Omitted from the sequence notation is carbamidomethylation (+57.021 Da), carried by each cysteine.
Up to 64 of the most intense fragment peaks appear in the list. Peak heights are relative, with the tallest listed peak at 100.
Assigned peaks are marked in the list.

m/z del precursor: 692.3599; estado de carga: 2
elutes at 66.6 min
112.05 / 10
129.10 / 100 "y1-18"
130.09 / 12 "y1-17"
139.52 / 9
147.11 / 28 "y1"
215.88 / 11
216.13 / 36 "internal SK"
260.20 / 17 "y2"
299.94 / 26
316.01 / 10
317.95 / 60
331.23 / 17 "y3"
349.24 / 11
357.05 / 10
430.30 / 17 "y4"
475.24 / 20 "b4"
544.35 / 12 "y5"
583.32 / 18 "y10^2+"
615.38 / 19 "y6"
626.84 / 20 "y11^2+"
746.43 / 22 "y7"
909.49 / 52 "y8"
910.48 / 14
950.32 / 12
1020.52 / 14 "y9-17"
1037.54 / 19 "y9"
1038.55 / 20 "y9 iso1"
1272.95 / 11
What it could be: {"MSKQYMANVALK": 0.99}
Theoretical neutral mass: 1382.7050 Da
Bond coverage: 11 of 11
Observed mass: 1382.705 Da
Order not fixed by the main ion series: none

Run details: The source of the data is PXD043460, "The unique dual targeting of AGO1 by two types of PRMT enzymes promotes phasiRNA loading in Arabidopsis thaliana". Taxon: Arabidopsis thaliana. Sample conditions: extract: in-gel trypsin digest. Proteins were digested with trypsin. Instrument = Q Exactive.